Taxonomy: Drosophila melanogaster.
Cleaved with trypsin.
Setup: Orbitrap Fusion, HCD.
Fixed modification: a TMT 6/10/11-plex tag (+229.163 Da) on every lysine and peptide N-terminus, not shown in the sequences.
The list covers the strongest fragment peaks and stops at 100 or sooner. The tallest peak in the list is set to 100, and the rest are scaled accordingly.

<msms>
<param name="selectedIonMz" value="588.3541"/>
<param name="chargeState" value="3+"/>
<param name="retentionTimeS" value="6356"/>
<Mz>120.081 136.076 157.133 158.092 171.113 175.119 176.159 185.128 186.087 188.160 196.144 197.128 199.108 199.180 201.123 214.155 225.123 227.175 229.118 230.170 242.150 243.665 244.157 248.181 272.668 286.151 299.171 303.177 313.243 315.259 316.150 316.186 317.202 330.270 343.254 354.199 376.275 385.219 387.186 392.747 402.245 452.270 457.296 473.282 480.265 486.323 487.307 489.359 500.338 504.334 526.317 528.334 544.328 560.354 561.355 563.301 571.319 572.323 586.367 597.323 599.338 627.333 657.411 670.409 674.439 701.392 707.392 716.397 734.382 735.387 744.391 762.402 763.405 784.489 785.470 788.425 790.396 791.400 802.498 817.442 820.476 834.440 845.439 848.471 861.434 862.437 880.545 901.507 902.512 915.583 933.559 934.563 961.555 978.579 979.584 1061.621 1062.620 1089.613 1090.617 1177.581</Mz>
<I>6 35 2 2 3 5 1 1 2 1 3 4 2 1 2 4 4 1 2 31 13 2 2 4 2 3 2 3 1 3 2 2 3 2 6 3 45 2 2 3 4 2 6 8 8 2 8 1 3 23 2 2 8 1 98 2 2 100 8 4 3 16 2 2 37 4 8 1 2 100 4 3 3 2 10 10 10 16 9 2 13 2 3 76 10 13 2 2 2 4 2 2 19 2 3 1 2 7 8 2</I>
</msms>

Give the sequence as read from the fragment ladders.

Taking the precursor at m/z 588.3541 with its charge of 3+, we get a neutral mass of 1762.040 Da.

Series: y; read from: C-terminus; start: water plus a proton (19.018):
y1 376.275: +357.257 = K(+229.16)
y2 504.334: +128.059 = Q
y3 561.355: +57.021 = G
y4 674.439: +113.084 = L/I
y5 802.498: +128.059 = Q
y6 915.583: +113.085 = L/I
From the end of the y ladder to the whole peptide (MH+): 847.46 = residues not identified by this step

From a start of one proton (1.007), the b ions read from the N-terminal end:
b1 343.254: +342.247 = L/I with the terminal +229.16
b2 457.296: +114.042 = N
b3 572.323: +115.027 = D
b4 735.387: +163.064 = Y
b5 848.471: +113.084 = L/I
b6 961.555: +113.084 = L/I
b7 1089.613: +128.058 = Q

Match: LNDYILQLGQK, calculated mass 1762.039 Da. These steps cannot tell L from I.

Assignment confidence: 99%
Assigned peaks: y1 = 376.275, y2 = 504.334, y3 = 561.355, y4 = 674.439, y5 = 802.498, y6 = 915.583, b1 = 343.254, b2 = 457.296, b3 = 572.323, b4 = 735.387, b5 = 848.471, b6 = 961.555, b7 = 1089.613, y2-H2O = 486.323, y2-NH3 = 487.307, y2-NH3 2+ = 244.157, y3-NH3 2+ = 272.668, y4-NH3 = 657.411, y5-NH3 = 785.470, a1 = 315.259, a3 = 544.328, a4 = 707.392, a5 = 820.476, a6 = 933.559, a7 = 1061.621, internal GQ-CO = 158.092, internal LG = 171.113, internal GQ = 186.087, internal IL-CO = 199.180, internal LQ-CO = 214.155, internal IL = 227.175, internal LQ = 242.150, internal QLG = 299.171, Y immonium = 136.076, intact tag = 230.170, a6 M+1 = 934.563, a7 M+1 = 1062.620, b7 M+1 = 1090.617